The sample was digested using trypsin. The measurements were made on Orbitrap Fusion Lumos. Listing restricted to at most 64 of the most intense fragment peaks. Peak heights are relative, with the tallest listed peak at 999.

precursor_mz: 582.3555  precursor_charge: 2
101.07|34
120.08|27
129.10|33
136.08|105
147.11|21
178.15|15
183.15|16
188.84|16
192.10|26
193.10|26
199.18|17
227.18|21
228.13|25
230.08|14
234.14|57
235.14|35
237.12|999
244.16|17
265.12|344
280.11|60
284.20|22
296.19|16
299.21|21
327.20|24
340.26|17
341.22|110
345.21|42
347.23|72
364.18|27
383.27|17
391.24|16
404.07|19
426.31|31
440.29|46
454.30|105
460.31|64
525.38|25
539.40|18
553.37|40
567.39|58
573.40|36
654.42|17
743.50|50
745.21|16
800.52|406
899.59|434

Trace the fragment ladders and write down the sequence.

The precursor, m/z 582.3555 with charge state 2+, has neutral mass 1162.696 Da.

Starting from water plus a proton (19.018), the y series reads from the C-terminus:
y1 147.11: +128.09 = K
y2 234.14: +87.03 = S
y3 347.23: +113.09 = L/I
y4 460.31: +113.08 = L/I
y5 573.40: +113.09 = L/I
y7 743.50: +170.10 = a gap that may be A + V, or G + L/I (this step gives no order)
y8 800.52: +57.02 = G
y9 899.59: +99.07 = V
Last y -> MH+ (whole peptide): 264.11 = a gap that may be T + Y (this step gives no order)

The b ions, taken from the N-terminus, build up from a proton (1.007):
b2 265.12: +264.11 = a gap that may be T + Y (this step gives no order)
b3 364.18: +99.06 = V

Combined: [264.11]VG[170.10]LLLSK. These steps give only the mass of each gap. Any L could be I.

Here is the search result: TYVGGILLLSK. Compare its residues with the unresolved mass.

264.11 = TY (calculated 264.111)
170.10 = GI (calculated 170.106)
Total: 1162.696 Da calculated, 1162.696 Da from the precursor.

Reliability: very strong, 99%
Labelled peaks:
| m/z | ion |
|---|---|
| 129.10 | y1-H2O |
| 136.08 | imm Y |
| 147.11 | y1 |
| 199.18 | int IL-CO |
| 227.18 | int IL |
| 228.13 | int GGI |
| 234.14 | y2 |
| 237.12 | a2 |
| 265.12 | b2 |
| 284.20 | int GIL |
| 327.20 | int VGGI |
| 340.26 | int ILL |
| 341.22 | int GGIL |
| 347.23 | y3 |
| 364.18 | b3 |
| 460.31 | y4 |
| 573.40 | y5 |
| 743.50 | y7 |
| 800.52 | y8 |
| 899.59 | y9 |